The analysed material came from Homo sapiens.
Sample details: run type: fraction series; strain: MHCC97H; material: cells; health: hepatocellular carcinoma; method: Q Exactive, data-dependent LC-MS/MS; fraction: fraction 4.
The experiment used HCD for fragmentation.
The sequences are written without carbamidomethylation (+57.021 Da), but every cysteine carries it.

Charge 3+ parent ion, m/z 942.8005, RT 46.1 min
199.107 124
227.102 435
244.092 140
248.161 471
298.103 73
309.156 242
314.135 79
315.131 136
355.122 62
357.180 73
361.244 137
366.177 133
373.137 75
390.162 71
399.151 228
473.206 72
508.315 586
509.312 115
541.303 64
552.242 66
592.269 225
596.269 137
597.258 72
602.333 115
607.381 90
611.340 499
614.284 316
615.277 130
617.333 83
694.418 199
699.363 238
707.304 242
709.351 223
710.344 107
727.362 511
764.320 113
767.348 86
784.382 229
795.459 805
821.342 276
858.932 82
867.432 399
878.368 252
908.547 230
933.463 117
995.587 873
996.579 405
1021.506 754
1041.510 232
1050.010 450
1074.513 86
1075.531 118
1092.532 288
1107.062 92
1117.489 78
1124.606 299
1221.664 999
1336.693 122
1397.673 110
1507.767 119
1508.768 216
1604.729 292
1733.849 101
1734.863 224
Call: GEGEQLLGPPNPEGDNPESITSVFITK selected as M+1, fairly confident, 90%
Chemical formula: C123H193N31O45 | Monoisotopic mass: 2824.3767 Da | Explained intensity: 82% | Bonds covered: 17 of 26 | Organism: Homo sapiens | Measured neutral mass: 2825.380 Da (M+1 peak) | Order not shown by the fragments: G1-G3, Q5-L6, P9-N11, P12-E13, G14-N16, T26-K27
Annotated peaks: {"int. PE-CO": 199.107, "int. PE": 227.102, "b_3": 244.092, "y_2": 248.161, "int. PPN": 309.156, "int. PES": 314.135, "int. GEQ": 315.131, "b_4-H2O": 355.122, "y_3": 361.244, "int. GPPN": 366.177, "b_4": 373.137, "int. PEGD": 399.151, "y_4": 508.315, "int. PPNPEG": 592.269, "b_6-H2O": 596.269, "b_6-NH3": 597.258, "y_11-H2O++": 602.333, "y_5": 607.381, "y_11++": 611.340, "b_6": 614.284, "y_6": 694.418, "a_7": 699.363, "b_7-H2O": 709.351, "b_7-NH3": 710.344, "b_7": 727.362, "b_8-NH3": 767.348, "b_8": 784.382, "y_7": 795.459, "y_16-NH3++": 858.932, "y_16++": 867.432, "y_8": 908.547, "y_9": 995.587, "y_19++": 1021.506, "y_20-NH3++": 1041.510, "y_20++": 1050.010, "b_11-H2O": 1074.513, "b_11": 1092.532, "y_10": 1124.606, "y_11": 1221.664, "y_14": 1507.767, "y_14 iso1": 1508.768, "b_16": 1604.729, "y_16": 1733.849, "y_16 iso1": 1734.863}